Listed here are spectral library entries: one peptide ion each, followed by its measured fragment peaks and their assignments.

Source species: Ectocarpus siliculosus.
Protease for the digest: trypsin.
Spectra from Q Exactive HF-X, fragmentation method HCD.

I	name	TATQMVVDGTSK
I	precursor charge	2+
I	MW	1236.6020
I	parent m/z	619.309
- mz: 86.097; height: 24
- mz: 101.071; height: 20; ion: immonium Q
- mz: 110.072; height: 13
- mz: 119.082; height: 22
- mz: 120.081; height: 22
- mz: 129.102; height: 35; ion: y(1)-H2O
- mz: 130.087; height: 14; ion: y(1)-NH3
- mz: 136.076; height: 60
- mz: 145.097; height: 72; ion: a(2)
- mz: 147.113; height: 26; ion: y(1)
- mz: 173.092; height: 92; ion: b(2)
- mz: 175.119; height: 12
- mz: 195.076; height: 12
- mz: 210.025; height: 16
- mz: 212.103; height: 21; ion: int TQ-H2O
- mz: 228.134; height: 13
- mz: 230.114; height: 74; ion: int TQ
- mz: 234.145; height: 15; ion: y(2)
- mz: 256.129; height: 14; ion: b(3)-H2O
- mz: 274.138; height: 15; ion: b(3)
- mz: 308.125; height: 14
- mz: 361.153; height: 13; ion: int TQM
- mz: 384.192; height: 13; ion: b(4)-H2O
- mz: 392.214; height: 33; ion: y(4)
- mz: 401.185; height: 16
- mz: 473.738; height: 20; ion: y(9)-H2O 2+
- mz: 494.227; height: 12
- mz: 507.240; height: 37; ion: y(5)
- mz: 524.263; height: 14; ion: y(10)-H2O 2+
- mz: 597.968; height: 14
- mz: 598.300; height: 18
- mz: 606.309; height: 62; ion: y(6)
- mz: 610.301; height: 12; ion: p-H2O 2+
- mz: 705.377; height: 69; ion: y(7)
- mz: 782.386; height: 16
- mz: 836.417; height: 100; ion: y(8)
- mz: 929.455; height: 16
- mz: 947.453; height: 18; ion: y(9)-NH3
- mz: 964.477; height: 21; ion: y(9)
- mz: 1065.522; height: 30; ion: y(10)
//
Confidence: 0.99

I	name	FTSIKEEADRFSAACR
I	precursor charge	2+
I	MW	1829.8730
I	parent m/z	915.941
- mz: 129.102; height: 10
- mz: 136.076; height: 4
- mz: 175.119; height: 24; ion: y(1)
- mz: 318.144; height: 14; ion: b(3)-H2O
- mz: 336.157; height: 5; ion: b(3)
- mz: 341.218; height: 4
- mz: 405.707; height: 5
- mz: 431.230; height: 4; ion: b(4)-H2O
- mz: 507.231; height: 4; ion: y(5)
- mz: 563.258; height: 7; ion: y(10) 2+
- mz: 654.303; height: 11; ion: y(6)
- mz: 683.320; height: 4; ion: y(12)-NH3 2+
- mz: 691.824; height: 4; ion: y(12) 2+
- mz: 706.380; height: 6; ion: b(6)
- mz: 748.365; height: 3; ion: y(13) 2+
- mz: 783.372; height: 5; ion: y(14)-NH3 2+
- mz: 791.891; height: 6; ion: y(14) 2+
- mz: 793.379; height: 5; ion: y(7)-NH3
- mz: 810.403; height: 30; ion: y(7)
- mz: 835.419; height: 6; ion: b(7)
- mz: 885.429; height: 4
- mz: 885.924; height: 10
- mz: 889.940; height: 5
- mz: 893.930; height: 12
- mz: 898.430; height: 11
- mz: 898.936; height: 18
- mz: 900.935; height: 6
- mz: 906.436; height: 5
- mz: 906.937; height: 55; ion: p-H2O 2+
- mz: 907.433; height: 100; ion: p-NH3 2+
- mz: 908.419; height: 9; ion: y(8)-NH3
- mz: 979.444; height: 6; ion: y(9)-NH3
- mz: 996.482; height: 4; ion: y(9)
- mz: 1021.481; height: 22; ion: b(9)
- mz: 1108.493; height: 5; ion: y(10)-NH3
- mz: 1125.507; height: 3; ion: y(10)
- mz: 1237.528; height: 9; ion: y(11)-NH3
- mz: 1365.628; height: 5; ion: y(12)-NH3
- mz: 1656.758; height: 6; ion: b(15)
- mz: 1674.783; height: 6
//
Confidence: 0.99